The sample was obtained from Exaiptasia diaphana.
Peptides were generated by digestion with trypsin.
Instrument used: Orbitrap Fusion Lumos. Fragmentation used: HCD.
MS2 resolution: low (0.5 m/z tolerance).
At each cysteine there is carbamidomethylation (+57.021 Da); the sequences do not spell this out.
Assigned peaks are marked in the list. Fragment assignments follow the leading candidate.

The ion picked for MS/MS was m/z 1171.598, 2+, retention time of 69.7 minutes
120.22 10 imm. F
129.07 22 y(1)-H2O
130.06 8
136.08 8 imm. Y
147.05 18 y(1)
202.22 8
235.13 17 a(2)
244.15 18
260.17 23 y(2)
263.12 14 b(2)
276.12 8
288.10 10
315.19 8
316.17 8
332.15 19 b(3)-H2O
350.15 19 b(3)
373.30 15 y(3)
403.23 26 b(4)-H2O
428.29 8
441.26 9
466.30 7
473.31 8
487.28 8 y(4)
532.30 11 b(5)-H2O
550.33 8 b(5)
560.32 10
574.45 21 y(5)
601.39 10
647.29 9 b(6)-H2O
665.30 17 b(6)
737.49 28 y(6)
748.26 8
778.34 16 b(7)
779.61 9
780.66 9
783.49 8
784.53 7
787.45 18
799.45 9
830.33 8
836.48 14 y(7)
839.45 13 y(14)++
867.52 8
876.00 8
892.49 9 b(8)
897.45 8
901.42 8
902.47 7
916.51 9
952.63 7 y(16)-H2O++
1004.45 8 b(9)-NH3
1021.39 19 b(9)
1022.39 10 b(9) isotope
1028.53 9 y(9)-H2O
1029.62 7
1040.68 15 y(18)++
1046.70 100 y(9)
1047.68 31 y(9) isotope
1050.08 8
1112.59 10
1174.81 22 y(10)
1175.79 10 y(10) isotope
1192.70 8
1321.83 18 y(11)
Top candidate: DFSAEDLNEFKPIVYSNILK (confident)
Modifications: none; Formula: C108H164N24O34; Theoretical neutral mass: 2341.1842 Da; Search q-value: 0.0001; Protein match: Uncharacterized protein (A0A913Y4T4); Protein positions: 63-82; Taxon: Exaiptasia diaphana; Observed mass: 2341.181 Da; Residues whose order the peaks leave open: D1-F2, A4-E5, P12-I13